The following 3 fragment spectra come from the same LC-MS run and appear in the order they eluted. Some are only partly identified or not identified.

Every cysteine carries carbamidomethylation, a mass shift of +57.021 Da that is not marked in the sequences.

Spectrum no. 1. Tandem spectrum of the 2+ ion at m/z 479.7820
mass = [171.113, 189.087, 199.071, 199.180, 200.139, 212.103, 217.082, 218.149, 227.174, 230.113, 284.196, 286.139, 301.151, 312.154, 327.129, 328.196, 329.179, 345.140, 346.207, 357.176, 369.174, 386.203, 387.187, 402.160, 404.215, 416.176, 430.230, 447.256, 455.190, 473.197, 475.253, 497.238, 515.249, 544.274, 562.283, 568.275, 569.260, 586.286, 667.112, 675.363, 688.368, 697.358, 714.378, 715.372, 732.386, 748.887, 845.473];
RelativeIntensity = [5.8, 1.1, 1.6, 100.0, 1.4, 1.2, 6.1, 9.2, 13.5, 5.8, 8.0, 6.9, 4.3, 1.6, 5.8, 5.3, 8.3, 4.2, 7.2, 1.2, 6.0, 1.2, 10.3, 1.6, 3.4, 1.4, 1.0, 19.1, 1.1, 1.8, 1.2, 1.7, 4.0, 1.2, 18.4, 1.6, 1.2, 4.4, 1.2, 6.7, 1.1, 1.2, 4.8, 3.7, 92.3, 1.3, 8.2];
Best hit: LIGIDTQAK
Est. probability: 99%
Backbone bonds with an ion: 7 of 8
Fragment assignments: 171.113 (internal IG), 189.087 (internal DT-CO), 199.071 (internal DT-H2O), 199.180 (a2), 200.139 (y2-H2O), 212.103 (internal TQ-H2O), 217.082 (internal DT), 218.149 (y2), 227.174 (b2), 230.113 (internal TQ), 284.196 (b3), 286.139 (internal GID), 301.151 (internal TQA), 327.129 (internal DTQ-H2O), 328.196 (y3-H2O), 329.179 (y3-NH3), 345.140 (internal DTQ), 346.207 (y3), 387.187 (internal GIDT), 416.176 (internal DTQA), 430.230 (y4-NH3), 447.256 (y4), 544.274 (y5-H2O), 562.283 (y5), 675.363 (y6), 714.378 (y7-H2O), 732.386 (y7), 845.473 (y8)

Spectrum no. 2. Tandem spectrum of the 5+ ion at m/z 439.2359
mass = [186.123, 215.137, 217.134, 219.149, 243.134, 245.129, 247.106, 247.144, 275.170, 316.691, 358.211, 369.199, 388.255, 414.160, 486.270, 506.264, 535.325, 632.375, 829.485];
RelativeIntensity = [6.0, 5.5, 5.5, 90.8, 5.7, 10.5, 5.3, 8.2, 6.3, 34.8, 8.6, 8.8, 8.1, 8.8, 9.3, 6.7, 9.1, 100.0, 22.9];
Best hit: none found

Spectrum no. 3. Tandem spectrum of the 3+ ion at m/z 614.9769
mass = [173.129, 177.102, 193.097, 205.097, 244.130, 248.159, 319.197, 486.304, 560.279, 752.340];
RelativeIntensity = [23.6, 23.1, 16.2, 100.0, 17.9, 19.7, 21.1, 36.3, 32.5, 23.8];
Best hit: FGVSLGYGGPHAAYFATK
Est. probability: 60%
Fragment assignments: 177.102 (a2), 205.097 (b2), 244.130 (internal GVS), 248.159 (y2), 319.197 (y3), 560.279 (y11^2)

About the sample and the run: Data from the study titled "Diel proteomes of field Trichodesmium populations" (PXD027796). Experimental condition: organism: Trichodesmium; material: colonies of mixed morphology; setting: open ocean surface, subtropical Atlantic; extract: SDS protein extract, tryptic digest. Proteins were digested with trypsin. Source instrument: Q Exactive HF.